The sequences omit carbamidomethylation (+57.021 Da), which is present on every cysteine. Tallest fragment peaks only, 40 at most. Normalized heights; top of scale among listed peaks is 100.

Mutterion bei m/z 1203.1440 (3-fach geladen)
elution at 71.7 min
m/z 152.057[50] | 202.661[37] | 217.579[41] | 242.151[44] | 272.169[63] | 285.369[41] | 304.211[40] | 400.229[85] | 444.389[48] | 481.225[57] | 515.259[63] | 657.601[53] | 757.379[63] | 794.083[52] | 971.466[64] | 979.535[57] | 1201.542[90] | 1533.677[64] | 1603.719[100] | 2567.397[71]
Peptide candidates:
  AAQQDS(ph)DS(ph)DGEALGGNPMVAGFQDDVDLEDQPR, 60%
Fragment ions:
m/z 152.057[50] ? | 202.661[37] ? | 217.579[41] ? | 242.151[44] int ALG | 272.169[63] y2 | 285.369[41] ? | 304.211[40] ? | 400.229[85] y3 | 444.389[48] ? | 481.225[57] ? | 515.259[63] y4 | 657.601[53] ? | 757.379[63] y6 | 794.083[52] ? | 971.466[64] y8 | 979.535[57] ? | 1201.542[90] y10 | 1533.677[64] y13 | 1603.719[100] ? | 2567.397[71] ?

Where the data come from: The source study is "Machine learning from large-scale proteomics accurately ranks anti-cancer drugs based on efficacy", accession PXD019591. Species: Homo sapiens. Proteomic and phosphoproteomic profiling of a panel of AML, esophageal and hepatocellular carcinoma cell lines, each grown in three independent cultures, to train a machine learning model that ranks anti-cancer drugs by efficacy. Runs are basal profiles without drug treatment. Recorded for this sample: material: cancer cell line. The protease used was trypsin. Measurements were performed with Q Exactive Plus as the instrument.